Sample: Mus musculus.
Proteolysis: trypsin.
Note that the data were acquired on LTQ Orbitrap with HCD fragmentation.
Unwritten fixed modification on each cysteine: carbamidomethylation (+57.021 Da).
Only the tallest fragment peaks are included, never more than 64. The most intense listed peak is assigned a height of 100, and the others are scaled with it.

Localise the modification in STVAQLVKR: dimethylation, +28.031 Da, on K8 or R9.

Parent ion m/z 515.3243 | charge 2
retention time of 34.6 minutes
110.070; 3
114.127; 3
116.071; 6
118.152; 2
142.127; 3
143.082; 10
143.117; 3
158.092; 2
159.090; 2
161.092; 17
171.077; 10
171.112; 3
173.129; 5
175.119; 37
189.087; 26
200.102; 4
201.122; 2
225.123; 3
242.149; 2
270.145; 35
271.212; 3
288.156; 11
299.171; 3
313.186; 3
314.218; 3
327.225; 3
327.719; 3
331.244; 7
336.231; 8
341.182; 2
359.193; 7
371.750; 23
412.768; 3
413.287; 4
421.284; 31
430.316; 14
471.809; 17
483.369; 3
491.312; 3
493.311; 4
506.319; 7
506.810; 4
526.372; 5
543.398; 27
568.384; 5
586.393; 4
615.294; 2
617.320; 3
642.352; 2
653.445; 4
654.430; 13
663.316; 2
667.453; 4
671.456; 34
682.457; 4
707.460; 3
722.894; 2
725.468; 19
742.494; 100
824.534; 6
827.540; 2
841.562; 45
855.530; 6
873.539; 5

When tested against y1 at 175.119 and b8 at 855.530, the placement at K8 holds and the placement at R9 does not. The answer is K8, corresponding to STVAQLVK[Dimethyl]R.

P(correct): 90%
Ion assignments:
- internal-VA-CO, 143.117
- y1-NH3, 158.092
- a2, 161.092
- b2-H2O, 171.077
- internal-VA, 171.112
- internal-TV-CO, 173.129
- y1, 175.119
- b2, 189.087
- internal-AQ, 200.102
- internal-TV, 201.122
- internal-QL, 242.149
- b3-H2O, 270.145
- b3, 288.156
- internal-VAQ, 299.171
- internal-AQL, 313.186
- y2-NH3, 314.218
- y5-NH3++, 327.719
- y2, 331.244
- y5++, 336.231
- b4-H2O, 341.182
- b4, 359.193
- y6++, 371.750
- y7-NH3++, 412.768
- y3-NH3, 413.287
- y7++, 421.284
- y3, 430.316
- y8++, 471.809
- parent-H2O++, 506.319
- parent-NH3++, 506.810
- y4-NH3, 526.372
- y4, 543.398
- y5-NH3, 654.430
- y5, 671.456
- y6-NH3, 725.468
- y6, 742.494
- y7-NH3, 824.534
- a8, 827.540
- y7, 841.562
- b8, 855.530